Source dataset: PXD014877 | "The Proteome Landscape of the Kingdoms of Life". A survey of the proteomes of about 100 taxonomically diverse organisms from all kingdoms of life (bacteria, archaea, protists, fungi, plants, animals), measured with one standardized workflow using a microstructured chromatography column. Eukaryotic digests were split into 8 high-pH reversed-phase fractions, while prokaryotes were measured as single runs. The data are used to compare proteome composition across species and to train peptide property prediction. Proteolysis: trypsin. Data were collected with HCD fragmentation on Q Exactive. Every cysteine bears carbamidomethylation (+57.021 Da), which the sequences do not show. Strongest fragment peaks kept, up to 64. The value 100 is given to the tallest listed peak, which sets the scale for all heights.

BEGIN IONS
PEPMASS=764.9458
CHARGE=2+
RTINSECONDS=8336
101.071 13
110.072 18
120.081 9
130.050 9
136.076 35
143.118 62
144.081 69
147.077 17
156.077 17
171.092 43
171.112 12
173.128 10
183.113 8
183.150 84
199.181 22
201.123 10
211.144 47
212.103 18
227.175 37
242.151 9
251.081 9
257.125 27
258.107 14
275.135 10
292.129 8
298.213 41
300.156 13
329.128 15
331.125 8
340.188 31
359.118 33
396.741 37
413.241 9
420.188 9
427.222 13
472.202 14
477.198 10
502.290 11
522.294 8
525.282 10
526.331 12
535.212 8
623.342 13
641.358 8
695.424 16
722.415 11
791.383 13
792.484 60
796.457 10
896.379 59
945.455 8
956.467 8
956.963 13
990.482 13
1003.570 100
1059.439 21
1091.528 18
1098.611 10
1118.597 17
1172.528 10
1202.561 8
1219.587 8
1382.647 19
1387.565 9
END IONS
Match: LLALDPNPPPAAALR (very likely, 90%)
PTMs: none
Molecular formula: C70H117N19O19
Share of listed intensity explained: 28%
Taxon: Gallus gallus
Residues whose order the peaks leave open: P6-N7, P9-R15
Peak annotations: 695.424 -> y7 | 792.484 -> y8 | 396.741 -> y8++ | 1003.570 -> y10 | 502.290 -> y10++ | 1118.597 -> y11 | 227.175 -> b2 | 298.213 -> b3 | 526.331 -> b5 | 199.181 -> a2 | 300.156 -> ALD internal | 413.241 -> LALD internal